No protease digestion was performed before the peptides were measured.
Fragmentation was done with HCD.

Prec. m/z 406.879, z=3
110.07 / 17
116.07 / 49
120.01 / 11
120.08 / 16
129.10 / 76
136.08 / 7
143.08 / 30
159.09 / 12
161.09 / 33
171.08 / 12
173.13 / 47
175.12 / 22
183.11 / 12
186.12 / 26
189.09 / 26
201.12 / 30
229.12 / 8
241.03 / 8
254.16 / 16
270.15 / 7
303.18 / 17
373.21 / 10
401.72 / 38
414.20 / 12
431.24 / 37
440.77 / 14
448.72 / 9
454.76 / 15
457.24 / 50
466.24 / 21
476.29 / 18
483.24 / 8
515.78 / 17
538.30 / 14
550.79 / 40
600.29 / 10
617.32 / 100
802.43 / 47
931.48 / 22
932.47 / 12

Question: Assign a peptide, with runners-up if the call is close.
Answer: STVEGKWQQR
ID confidence: confident

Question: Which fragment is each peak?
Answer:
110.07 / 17 [n/a]
116.07 / 49 [n/a]
120.01 / 11 [n/a]
120.08 / 16 [n/a]
129.10 / 76 [n/a]
136.08 / 7 [n/a]
143.08 / 30 [n/a]
159.09 / 12 [immonium W]
161.09 / 33 [a2]
171.08 / 12 [b2-H2O]
173.13 / 47 [int(TV-CO)]
175.12 / 22 [y1]
183.11 / 12 [int(TV-H2O)]
186.12 / 26 [int(GK)]
189.09 / 26 [b2]
201.12 / 30 [int(TV)]
229.12 / 8 [int(VE)]
241.03 / 8 [n/a]
254.16 / 16 [n/a]
270.15 / 7 [b3-H2O]
303.18 / 17 [y2]
373.21 / 10 [y5^2]
401.72 / 38 [y6^2]
414.20 / 12 [n/a]
431.24 / 37 [y3]
440.77 / 14 [n/a]
448.72 / 9 [n/a]
454.76 / 15 [n/a]
457.24 / 50 [y7-H2O^2]
466.24 / 21 [y7^2]
476.29 / 18 [n/a]
483.24 / 8 [n/a]
515.78 / 17 [y8^2]
538.30 / 14 [n/a]
550.79 / 40 [n/a]
600.29 / 10 [y4-NH3]
617.32 / 100 [y4]
802.43 / 47 [y6]
931.48 / 22 [y7]
932.47 / 12 [n/a]